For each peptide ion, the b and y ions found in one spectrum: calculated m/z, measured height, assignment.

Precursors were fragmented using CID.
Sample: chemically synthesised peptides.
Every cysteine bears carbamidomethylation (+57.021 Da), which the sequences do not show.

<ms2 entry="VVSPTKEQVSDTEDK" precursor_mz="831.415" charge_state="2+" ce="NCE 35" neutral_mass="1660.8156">
<mz>262.14 286.18 371.21 383.23 391.18 397.18 435.24 461.21 484.28 484.77 492.23 528.29 585.80 589.78 607.26 612.37 636.33 640.30 688.83 694.29 732.35 741.41 758.36 781.88 793.36 869.47 921.42 968.54 1050.46 1055.57 1170.60 1178.55 1271.65 1279.60 1376.65 1400.69 1463.69 1515.72 1562.75</mz>
<ab>5 2 1 1 2 1 1 1 1 1 21 1 1 5 7 2 1 4 63 20 100 3 1 8 9 4 8 8 19 2 20 5 2 3 12 5 9 8 1</ab>
<assignment>"y2" "b3" "b7 2+" "b4" "y3" "y7 2+" "b8 2+" "y8 2+" "b5" "b9 2+" "y4" "b10 2+" "b11 2+" "y10 2+" "y5" "b6" "b12 2+" "y11 2+" "y12 2+" "y6" "y13 2+" "b7" "b14 2+" "y14 2+" "y7" "b8" "y8" "b9" "y9" "b10" "b11" "y10" "b12" "y11" "y12" "b13" "y13" "b14" "y14"</assignment>
</ms2>

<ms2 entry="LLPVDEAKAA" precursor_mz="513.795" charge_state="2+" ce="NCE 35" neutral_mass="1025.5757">
<mz>161.09 227.18 289.19 324.23 352.18 360.22 400.71 423.30 433.75 457.25 469.27 489.27 538.32 604.29 667.37 703.36 738.40 800.41 866.50 913.50 937.54</mz>
<ab>1 9 1 1 1 1 100 1 1 1 5 1 1 2 1 1 1 39 3 1 1</ab>
<assignment>"y2" "b2" "y3" "b3" "y7 2+" "y4" "y8 2+" "b4" "b8 2+" "y9 2+" "b9 2+" "y5" "b5" "y6" "b6" "y7" "b7" "y8" "b8" "y9" "b9"</assignment>
</ms2>

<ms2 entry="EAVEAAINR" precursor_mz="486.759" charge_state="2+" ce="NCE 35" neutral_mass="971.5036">
<mz>175.12 201.09 237.15 289.16 300.16 337.19 386.72 402.25 422.24 429.20 473.28 500.24 544.32 571.27 673.36 684.36 772.43 798.40 843.47</mz>
<ab>5 14 1 89 40 8 31 100 2 9 98 7 85 10 71 7 17 2 1</ab>
<assignment>"y1" "b2" "y4 2+" "y2" "b3" "y6 2+" "y7 2+" "y3" "y8 2+" "b4" "y4" "b5" "y5" "b6" "y6" "b7" "y7" "b8" "y8"</assignment>
</ms2>

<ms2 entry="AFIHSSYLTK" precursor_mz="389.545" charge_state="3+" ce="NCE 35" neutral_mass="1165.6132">
<mz>124.58 147.11 181.13 219.11 235.13 248.16 262.66 278.65 306.17 322.16 332.20 349.69 361.24 403.70 418.22 460.24 469.26 474.76 510.76 524.31 548.30 556.29 611.34 643.32 698.37 806.38 835.43 919.47</mz>
<ab>1 1 1 10 1 1 1 1 1 1 1 1 2 1 4 1 1 100 1 1 12 1 1 1 3 1 1 1</ab>
<assignment>"y2 2+" "y1" "y3 2+" "b2" "b4 2+" "y2" "y4 2+" "b5 2+" "y5 2+" "b6 2+" "b3" "y6 2+" "y3" "b7 2+" "y7 2+" "b8 2+" "b4" "y8 2+" "b9 2+" "y4" "y9 2+" "b5" "y5" "b6" "y6" "b7" "y7" "b8"</assignment>
</ms2>

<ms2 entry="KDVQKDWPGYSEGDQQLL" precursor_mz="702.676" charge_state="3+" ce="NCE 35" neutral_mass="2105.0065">
<mz>244.13 245.19 300.18 343.20 357.69 373.24 450.73 471.26 501.30 527.77 599.35 609.30 673.35 714.38 717.34 745.85 802.39 803.36 889.43 900.46 931.42 931.95 987.96 989.46 997.51 1052.49 1054.53 1109.51 1206.56 1392.64 1605.72</mz>
<ab>1 3 1 1 1 1 5 1 1 1 1 7 1 1 2 1 1 4 2 1 100 100 42 14 1 1 1 1 1 1 1</ab>
<assignment>"b2" "y2" "b5 2+" "b3" "b6 2+" "y3" "b7 2+" "b4" "y4" "b9 2+" "b5" "b10 2+" "y6" "b6" "b12 2+" "b13 2+" "y7" "b14 2+" "y8" "b7" "b16 2+" "y16 2+" "b17 2+" "y17 2+" "b8" "y9" "b9" "y10" "y11" "y12" "b14"</assignment>
</ms2>

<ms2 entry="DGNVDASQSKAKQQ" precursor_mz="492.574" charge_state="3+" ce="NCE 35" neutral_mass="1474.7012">
<mz>147.08 173.06 202.12 275.14 287.10 301.68 345.20 386.17 403.23 409.23 452.75 474.27 488.26 501.19 537.25 545.78 572.23 595.31 601.29 602.36 652.33 659.26 665.32 680.84 689.39 787.32 817.45 1073.49</mz>
<ab>1 2 1 1 8 1 5 14 2 7 22 15 2 1 4 100 2 39 3 2 19 1 15 5 2 1 1 1</ab>
<assignment>"y1" "b2" "y3 2+" "y2" "b3" "y5 2+" "y6 2+" "b4" "y3" "y7 2+" "y8 2+" "y4" "y9 2+" "b5" "b11 2+" "y10 2+" "b6" "y11 2+" "b12 2+" "y5" "y12 2+" "b7" "b13 2+" "y13 2+" "y6" "b8" "y7" "b11"</assignment>
</ms2>

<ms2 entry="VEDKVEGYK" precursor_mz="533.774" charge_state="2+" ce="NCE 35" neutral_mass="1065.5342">
<mz>229.12 236.62 286.16 298.16 310.18 344.15 362.21 367.20 379.19 419.72 472.24 484.24 496.24 571.31 595.31 700.35 723.40 757.37 838.43 920.44 967.47</mz>
<ab>20 1 1 1 3 10 9 31 1 99 7 26 20 9 38 19 24 4 100 16 15</ab>
<assignment>"b2" "b4 2+" "b5 2+" "y5 2+" "y2" "b3" "y6 2+" "y3" "b7 2+" "y7 2+" "b4" "y8 2+" "y4" "b5" "y5" "b6" "y6" "b7" "y7" "b8" "y8"</assignment>
</ms2>

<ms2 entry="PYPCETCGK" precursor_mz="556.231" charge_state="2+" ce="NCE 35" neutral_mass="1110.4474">
<mz>204.13 233.11 261.12 297.63 358.18 364.16 377.65 426.17 465.21 507.70 518.21 594.26 647.25 748.30 754.29 851.34 908.33 965.35 1014.40</mz>
<ab>1 24 20 1 1 1 1 42 2 5 1 1 1 1 2 100 1 1 1</ab>
<assignment>"y2" "y4 2+" "b2" "y5 2+" "b3" "y3" "y6 2+" "y7 2+" "y4" "y8 2+" "b4" "y5" "b5" "b6" "y6" "y7" "b7" "b8" "y8"</assignment>
</ms2>

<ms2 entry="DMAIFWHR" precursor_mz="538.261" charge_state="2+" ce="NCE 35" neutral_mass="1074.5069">
<mz>175.12 247.07 312.18 318.11 323.17 379.71 415.23 431.20 480.75 498.26 578.26 645.33 758.41 764.34 829.45 901.40 960.49</mz>
<ab>4 28 11 55 4 10 41 15 19 35 6 100 32 4 26 7 1</ab>
<assignment>"y1" "b2" "y2" "b3" "y4 2+" "y5 2+" "y6 2+" "b4" "y7 2+" "y3" "b5" "y4" "y5" "b6" "y6" "b7" "y7"</assignment>
</ms2>